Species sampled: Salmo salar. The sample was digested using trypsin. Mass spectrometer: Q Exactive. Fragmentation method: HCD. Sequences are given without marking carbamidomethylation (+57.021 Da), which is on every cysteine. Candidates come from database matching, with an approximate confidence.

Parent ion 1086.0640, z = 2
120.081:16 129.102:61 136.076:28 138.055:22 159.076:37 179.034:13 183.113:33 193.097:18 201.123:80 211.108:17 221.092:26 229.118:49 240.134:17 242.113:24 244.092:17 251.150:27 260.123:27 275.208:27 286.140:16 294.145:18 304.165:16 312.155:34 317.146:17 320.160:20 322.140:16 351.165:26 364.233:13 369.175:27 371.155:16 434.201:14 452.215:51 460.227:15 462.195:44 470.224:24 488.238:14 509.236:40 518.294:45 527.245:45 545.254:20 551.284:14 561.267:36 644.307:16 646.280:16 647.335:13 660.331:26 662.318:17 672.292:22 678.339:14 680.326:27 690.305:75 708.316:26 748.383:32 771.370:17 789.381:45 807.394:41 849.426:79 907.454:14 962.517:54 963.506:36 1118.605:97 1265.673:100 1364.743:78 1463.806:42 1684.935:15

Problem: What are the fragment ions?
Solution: y_2 +KK = 275.208, y_4 +NE = 518.294, y_5 +E = 647.335, y_6 +T = 748.383, y_7 +T = 849.426, y_8 +I = 962.517, y_10 +GV = 1118.605, y_11 +F = 1265.673, y_12 +V = 1364.743, y_13 +V = 1463.806, b_2 +EV = 229.118, b_5 +TGT = 488.238, b_6 +G = 545.254, b_7 +Y = 708.316, b_8 +V = 807.394, y_1-H2O = 129.102, b_2-H2O = 211.108, b_3-H2O = 312.155, b_4-H2O = 369.175, b_5-H2O = 470.224, b_6-H2O = 527.245, b_7-H2O = 690.305, b_8-H2O = 789.381, a_2 = 201.123, a_7 = 680.326, internal TG = 159.076, internal GY-CO = 193.097, internal GY = 221.092, internal TGT-H2O = 242.113, internal EN = 244.092, internal TGT = 260.123, internal VFG = 304.165, internal TGTG = 317.146, internal GYV = 320.160, internal TGY = 322.140, immonium F = 120.081, immonium Y = 136.076

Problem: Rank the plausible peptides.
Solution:
- EVTGTGYVVFGVITTENEKK - 99%

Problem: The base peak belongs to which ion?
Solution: It is y_11 at m/z 1265.673: the last 11 residues (FGVITTENEKK), charge 1+.